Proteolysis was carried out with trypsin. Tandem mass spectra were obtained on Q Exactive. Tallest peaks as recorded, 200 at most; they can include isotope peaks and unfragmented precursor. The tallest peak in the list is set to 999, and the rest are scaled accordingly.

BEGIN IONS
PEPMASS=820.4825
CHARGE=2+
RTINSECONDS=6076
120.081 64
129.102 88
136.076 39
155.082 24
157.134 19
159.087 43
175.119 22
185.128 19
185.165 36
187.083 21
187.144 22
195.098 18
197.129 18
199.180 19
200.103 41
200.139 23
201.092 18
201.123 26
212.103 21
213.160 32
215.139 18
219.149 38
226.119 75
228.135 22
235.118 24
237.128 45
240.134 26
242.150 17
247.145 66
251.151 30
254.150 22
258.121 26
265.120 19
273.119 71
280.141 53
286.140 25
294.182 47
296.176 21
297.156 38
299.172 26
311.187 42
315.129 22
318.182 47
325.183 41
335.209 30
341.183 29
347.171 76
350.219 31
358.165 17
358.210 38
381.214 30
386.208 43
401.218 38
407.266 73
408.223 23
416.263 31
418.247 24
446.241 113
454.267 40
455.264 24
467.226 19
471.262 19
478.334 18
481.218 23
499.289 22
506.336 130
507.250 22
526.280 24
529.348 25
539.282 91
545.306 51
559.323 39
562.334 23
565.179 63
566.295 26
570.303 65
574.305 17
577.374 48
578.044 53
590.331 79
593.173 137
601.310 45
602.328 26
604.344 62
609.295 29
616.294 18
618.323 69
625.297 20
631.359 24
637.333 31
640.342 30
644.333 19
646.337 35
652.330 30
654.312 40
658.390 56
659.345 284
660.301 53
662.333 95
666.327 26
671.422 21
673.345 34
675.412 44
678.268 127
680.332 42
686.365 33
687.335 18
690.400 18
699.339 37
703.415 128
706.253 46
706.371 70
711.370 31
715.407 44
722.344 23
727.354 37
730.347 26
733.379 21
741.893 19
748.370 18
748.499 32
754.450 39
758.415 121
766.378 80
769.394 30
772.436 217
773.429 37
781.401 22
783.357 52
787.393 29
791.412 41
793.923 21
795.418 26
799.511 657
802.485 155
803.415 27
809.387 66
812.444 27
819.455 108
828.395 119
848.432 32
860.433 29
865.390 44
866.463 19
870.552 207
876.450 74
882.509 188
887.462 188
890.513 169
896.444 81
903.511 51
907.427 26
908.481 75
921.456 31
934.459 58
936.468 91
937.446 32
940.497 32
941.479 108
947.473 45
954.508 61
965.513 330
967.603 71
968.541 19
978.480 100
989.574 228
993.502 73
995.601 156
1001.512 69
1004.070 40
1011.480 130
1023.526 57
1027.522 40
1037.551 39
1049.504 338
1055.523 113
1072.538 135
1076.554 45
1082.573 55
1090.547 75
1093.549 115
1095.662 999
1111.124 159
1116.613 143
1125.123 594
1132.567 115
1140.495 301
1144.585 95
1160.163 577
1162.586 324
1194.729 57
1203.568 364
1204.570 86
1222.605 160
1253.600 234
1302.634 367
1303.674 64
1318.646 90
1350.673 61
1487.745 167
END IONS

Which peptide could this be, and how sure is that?
VFAQVPQAPPVLVFK
Confidence: 0.99
Other candidates: none found

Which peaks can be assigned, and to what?
* 120.081 = imm F
* 129.102 = y1-H2O
* 219.149 = a2
* 247.145 = b2
* 294.182 = y2
* 318.182 = b3
* 418.247 = a4
* 446.241 = b4
* 506.336 = y4
* 545.306 = b5
* 799.511 = y7
* 870.552 = y8
* 1095.662 = y10
* 1194.729 = y11